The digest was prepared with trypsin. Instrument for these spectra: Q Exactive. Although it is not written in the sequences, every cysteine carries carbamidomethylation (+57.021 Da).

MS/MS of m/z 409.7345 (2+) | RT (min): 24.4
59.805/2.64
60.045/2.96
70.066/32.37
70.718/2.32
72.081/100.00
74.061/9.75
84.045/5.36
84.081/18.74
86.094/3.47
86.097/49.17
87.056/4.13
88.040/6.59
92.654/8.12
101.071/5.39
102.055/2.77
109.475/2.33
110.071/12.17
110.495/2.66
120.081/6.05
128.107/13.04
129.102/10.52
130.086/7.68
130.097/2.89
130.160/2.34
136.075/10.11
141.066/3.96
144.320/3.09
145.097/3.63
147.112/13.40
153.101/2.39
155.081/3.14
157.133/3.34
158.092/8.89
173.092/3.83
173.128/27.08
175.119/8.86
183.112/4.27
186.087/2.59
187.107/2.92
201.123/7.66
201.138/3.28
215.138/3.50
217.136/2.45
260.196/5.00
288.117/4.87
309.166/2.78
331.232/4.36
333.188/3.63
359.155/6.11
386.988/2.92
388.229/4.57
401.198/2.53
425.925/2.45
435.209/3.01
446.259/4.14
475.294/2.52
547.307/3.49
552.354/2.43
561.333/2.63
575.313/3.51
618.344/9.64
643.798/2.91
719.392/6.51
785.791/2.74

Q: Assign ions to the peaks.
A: 147.112 -> y1 +K | 260.196 -> y2 +L | 331.232 -> y3 +A | 446.259 -> y4 +D | 547.307 -> y5 +T | 618.344 -> y6 +A | 719.392 -> y7 +T | 201.123 -> b2 +VT | 129.102 -> y1-18 | 130.086 -> y1-17 | 183.112 -> b2-18 | 173.128 -> a2 | 145.097 -> internal TA-28 | 155.081 -> internal TA-18 | 173.092 -> internal TA | 288.117 -> internal ATD | 359.155 -> internal ATDA | 72.081 -> imm. V | 74.061 -> imm. T | 84.081 -> imm. K-17 | 86.097 -> imm. L/I | 88.040 -> imm. D

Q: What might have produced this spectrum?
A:
#1 VTATDALK | 0.99

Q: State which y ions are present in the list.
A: y1, y2, y3, y4, y5, y6 and y7.

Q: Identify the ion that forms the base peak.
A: m/z 72.081 = imm. V; the immonium ion of valine.

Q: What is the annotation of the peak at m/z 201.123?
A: m/z 201.123, ion b2, the first 2 residues (VT), charge 1+.

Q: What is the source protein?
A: calcium/calmodulin-dependent protein kinase (camk2d1, A0A671Y6M3), residues 260 to 267.